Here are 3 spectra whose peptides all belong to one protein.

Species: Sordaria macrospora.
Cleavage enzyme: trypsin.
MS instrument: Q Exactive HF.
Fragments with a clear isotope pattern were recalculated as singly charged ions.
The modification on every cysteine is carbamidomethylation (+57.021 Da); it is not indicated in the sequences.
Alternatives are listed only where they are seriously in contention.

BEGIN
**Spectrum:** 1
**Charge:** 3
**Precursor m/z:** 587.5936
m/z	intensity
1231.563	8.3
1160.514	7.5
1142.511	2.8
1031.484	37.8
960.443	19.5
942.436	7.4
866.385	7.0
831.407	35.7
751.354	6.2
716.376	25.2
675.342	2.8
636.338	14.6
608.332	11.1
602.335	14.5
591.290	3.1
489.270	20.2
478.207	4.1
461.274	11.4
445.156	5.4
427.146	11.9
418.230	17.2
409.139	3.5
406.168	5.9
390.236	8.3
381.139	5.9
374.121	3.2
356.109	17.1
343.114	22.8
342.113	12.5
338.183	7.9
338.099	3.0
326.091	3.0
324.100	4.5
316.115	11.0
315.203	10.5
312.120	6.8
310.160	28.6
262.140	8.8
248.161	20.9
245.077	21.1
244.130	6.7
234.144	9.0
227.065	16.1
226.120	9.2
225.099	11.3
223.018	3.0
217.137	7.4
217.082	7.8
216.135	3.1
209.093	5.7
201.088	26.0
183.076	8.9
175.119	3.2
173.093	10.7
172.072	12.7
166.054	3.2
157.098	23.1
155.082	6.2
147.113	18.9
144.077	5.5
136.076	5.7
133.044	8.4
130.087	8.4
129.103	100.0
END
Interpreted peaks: 129.103 -> a2, 130.087 -> y1-NH3, 147.113 -> y1, 157.098 -> b2, 173.093 -> internal EA-CO, 183.076 -> internal EA-H2O, 201.088 -> internal EA, 217.082 -> internal ED-CO, 227.065 -> internal ED-H2O, 245.077 -> internal ED, 248.161 -> y2, 316.115 -> internal DEA, 356.109 -> internal EDE-H2O, 374.121 -> internal EDE, 445.156 -> internal EDEA, 602.335 -> y3, 716.376 -> y4, 831.407 -> y5, 942.436 -> y6-H2O, 960.443 -> y6, 1031.484 -> y7, 1142.511 -> y8-H2O, 1231.563 -> y9
Candidate sequences:
#1 GVEDEAEAEDNK(+226.08)TK	90%

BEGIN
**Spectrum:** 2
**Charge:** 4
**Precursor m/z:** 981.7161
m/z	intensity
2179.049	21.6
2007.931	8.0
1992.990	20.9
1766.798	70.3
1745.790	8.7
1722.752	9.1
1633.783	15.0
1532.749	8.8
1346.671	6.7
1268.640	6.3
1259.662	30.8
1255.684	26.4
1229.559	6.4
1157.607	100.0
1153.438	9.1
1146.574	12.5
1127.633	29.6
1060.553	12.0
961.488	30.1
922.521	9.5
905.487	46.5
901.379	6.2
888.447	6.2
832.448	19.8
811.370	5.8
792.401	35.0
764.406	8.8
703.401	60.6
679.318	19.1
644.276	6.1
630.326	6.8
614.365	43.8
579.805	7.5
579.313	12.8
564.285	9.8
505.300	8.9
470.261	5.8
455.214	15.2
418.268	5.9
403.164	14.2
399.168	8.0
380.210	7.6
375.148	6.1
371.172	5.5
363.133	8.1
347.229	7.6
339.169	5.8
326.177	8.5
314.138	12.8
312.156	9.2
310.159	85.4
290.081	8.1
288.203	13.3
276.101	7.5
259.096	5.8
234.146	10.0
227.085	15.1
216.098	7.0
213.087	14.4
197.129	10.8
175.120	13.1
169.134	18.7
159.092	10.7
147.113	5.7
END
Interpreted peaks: 147.113 -> y1, 159.092 -> imm. W, 169.134 -> internal PV-CO, 197.129 -> internal PV, 213.087 -> internal PD, 216.098 -> internal QS, 234.146 -> y2, 276.101 -> internal M(+15.99)Q, 314.138 -> internal TPD, 347.229 -> y3, 363.133 -> internal SM(+15.99)Q, 399.168 -> internal PDW, 418.268 -> y4, 455.214 -> internal PVEE, 470.261 -> internal PTSAL, 505.300 -> y5, 564.285 -> b5, 579.313 -> y11²⁺, 630.326 -> b9²⁺, 679.318 -> b6, 703.401 -> y7, 764.406 -> a7, 792.401 -> b7, 832.448 -> y8, 905.487 -> b8, 961.488 -> y9, 1060.553 -> y10, 1157.607 -> y11, 1259.662 -> b9, 1268.640 -> y12-NH3, 1532.749 -> b12
Candidate sequences:
#1 GQQLHDILK(+226.08)SGETPDWSASM(+15.99)QSQPVEEPTSALSK	90%

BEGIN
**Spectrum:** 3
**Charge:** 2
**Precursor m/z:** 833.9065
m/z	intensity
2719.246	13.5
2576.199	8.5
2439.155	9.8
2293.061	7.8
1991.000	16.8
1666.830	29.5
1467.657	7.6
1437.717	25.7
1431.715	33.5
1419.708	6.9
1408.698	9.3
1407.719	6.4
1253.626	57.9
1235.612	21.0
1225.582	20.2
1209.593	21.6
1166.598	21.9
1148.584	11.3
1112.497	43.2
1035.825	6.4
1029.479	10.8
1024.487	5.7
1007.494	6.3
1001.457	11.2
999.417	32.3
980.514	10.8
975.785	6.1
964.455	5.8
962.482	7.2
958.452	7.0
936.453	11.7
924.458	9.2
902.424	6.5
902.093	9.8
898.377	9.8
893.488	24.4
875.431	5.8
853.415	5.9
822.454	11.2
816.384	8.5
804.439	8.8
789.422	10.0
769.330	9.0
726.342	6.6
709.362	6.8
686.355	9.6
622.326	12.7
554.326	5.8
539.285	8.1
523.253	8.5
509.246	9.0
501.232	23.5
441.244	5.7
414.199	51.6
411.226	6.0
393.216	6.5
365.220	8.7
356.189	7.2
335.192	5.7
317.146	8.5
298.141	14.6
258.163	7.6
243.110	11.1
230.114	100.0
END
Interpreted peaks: 230.114 -> y2, 317.146 -> y3, 414.199 -> y4, 501.232 -> y5, 509.246 -> b6, 622.326 -> b7, 709.362 -> b8, 804.439 -> b9-H2O, 822.454 -> b9, 893.488 -> b10, 958.452 -> y9, 980.514 -> b11, 1148.584 -> b12-H2O, 1166.598 -> b12, 1235.612 -> b13-H2O, 1253.626 -> b13, 1419.708 -> b15-H2O, 1437.717 -> b15
Candidate sequences:
#1 GHSGAVLSLASWSPSPN	99%

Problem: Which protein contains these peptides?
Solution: PRO11 (pro11, A0A8S8ZGG8).

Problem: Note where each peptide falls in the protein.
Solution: GVEDEAEAEDNKTK (109-122), GQQLHDILKSGETPDWSASMQSQPVEEPTSALSK (282-315), GHSGAVLSLASWSPSPN (486-502).

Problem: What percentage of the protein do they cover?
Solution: The protein has 845 residues and they cover 65 of them (8%).